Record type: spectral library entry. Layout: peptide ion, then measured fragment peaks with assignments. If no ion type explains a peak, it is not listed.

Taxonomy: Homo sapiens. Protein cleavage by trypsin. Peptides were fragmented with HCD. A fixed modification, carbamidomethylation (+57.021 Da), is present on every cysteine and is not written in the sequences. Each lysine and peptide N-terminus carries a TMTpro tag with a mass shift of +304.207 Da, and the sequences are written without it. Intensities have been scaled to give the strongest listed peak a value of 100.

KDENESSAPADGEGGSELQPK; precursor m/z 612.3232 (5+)
(141.102,4%) int AP-CO
(145.060,1%) int GS
(169.097,4%) int AP
(187.071,3%) int AD
(199.071,6%) int ES-H2O
(217.082,4%) int ES
(242.150,4%) int LQ
(244.092,3%) int EN
(274.691,24%) y2^2
(284.124,12%) int PAD
(305.216,4%) cleaved tag
(313.114,3%) int NES-H2O
(331.123,1%) int NES
(341.145,4%) int PADG
(369.264,4%) b1^2
(426.778,11%) b2^2
(451.322,21%) y1
(470.187,7%) int PADGE
(491.298,12%) b3^2
(548.317,24%) b4^2
(548.371,100%) y2
(647.353,7%) b6-H2O^2
(656.357,14%) b6^2
(658.422,3%) y3-H2O
(659.406,10%) y3-NH3
(676.430,3%) y3
(690.868,37%) b7-H2O^2
(699.873,29%) b7^2
(726.385,20%) b8-H2O^2
(735.391,48%) b8^2
(789.511,2%) y4
(819.435,6%) b10^2
(876.949,7%) b11^2
(905.459,4%) b12^2
(969.980,3%) b13^2
(1469.764,2%) b8
Confidence: 99%

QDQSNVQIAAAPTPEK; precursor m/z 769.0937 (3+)
(305.215,14%) cleaved tag
(313.187,6%) int QIA
(339.212,40%) y3^2
(433.274,31%) b1
(451.321,69%) y1
(548.301,18%) b2
(580.364,28%) y2
(676.359,33%) b3
(677.418,100%) y3
(745.379,7%) b4-H2O
(763.390,20%) b4
(778.465,12%) y4
(849.440,5%) a5
(857.507,7%) y5-H2O
(859.424,5%) b5-H2O
(875.516,55%) y5
(877.432,62%) b5
(946.555,7%) y6
(948.511,5%) a6
(976.501,41%) b6
(1104.561,33%) b7
(1288.680,5%) b9
(1289.685,6%) b9 M+1
Confidence: 99%